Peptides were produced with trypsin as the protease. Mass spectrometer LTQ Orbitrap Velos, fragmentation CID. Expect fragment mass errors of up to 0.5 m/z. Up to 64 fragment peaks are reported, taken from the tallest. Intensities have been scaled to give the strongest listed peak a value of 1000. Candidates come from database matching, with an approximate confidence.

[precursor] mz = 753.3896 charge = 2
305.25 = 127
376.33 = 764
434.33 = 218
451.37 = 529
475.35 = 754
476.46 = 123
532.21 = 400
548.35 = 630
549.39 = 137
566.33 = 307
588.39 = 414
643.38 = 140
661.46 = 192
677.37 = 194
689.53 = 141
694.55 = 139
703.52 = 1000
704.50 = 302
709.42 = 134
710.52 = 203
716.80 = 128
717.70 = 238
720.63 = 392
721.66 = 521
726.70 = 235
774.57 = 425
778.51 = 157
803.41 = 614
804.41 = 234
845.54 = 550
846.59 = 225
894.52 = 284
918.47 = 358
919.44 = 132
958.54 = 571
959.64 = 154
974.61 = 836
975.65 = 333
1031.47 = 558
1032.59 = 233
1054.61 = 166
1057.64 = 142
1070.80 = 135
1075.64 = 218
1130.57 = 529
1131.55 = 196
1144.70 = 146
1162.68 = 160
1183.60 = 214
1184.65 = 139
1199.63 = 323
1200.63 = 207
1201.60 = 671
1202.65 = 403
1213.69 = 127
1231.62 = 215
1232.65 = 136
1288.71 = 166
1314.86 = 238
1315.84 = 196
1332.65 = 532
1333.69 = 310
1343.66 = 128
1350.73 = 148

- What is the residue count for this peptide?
  It contains 12 residues.

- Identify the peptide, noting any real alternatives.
  [iTRAQ8plex]-AVIDAAETSSTH
Assignment confidence: 0.99

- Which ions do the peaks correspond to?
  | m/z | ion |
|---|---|
| 376.33 | b1 |
| 475.35 | b2 |
| 476.46 | b2 iso1 |
| 532.21 | y5 |
| 588.39 | b3 |
| 661.46 | y6 |
| 703.52 | b4 |
| 704.50 | b4 iso1 |
| 774.57 | b5 |
| 803.41 | y8 |
| 804.41 | y8 iso1 |
| 845.54 | b6 |
| 846.59 | b6 iso1 |
| 918.47 | y9 |
| 919.44 | y9 iso1 |
| 974.61 | b7 |
| 975.65 | b7 iso1 |
| 1031.47 | y10 |
| 1032.59 | y10 iso1 |
| 1057.64 | b8-18 |
| 1075.64 | b8 |
| 1130.57 | y11 |
| 1131.55 | y11 iso1 |
| 1144.70 | b9-18 |
| 1162.68 | b9 |
| 1231.62 | b10-18 |
| 1232.65 | b10-18 iso1 |
| 1350.73 | b11 |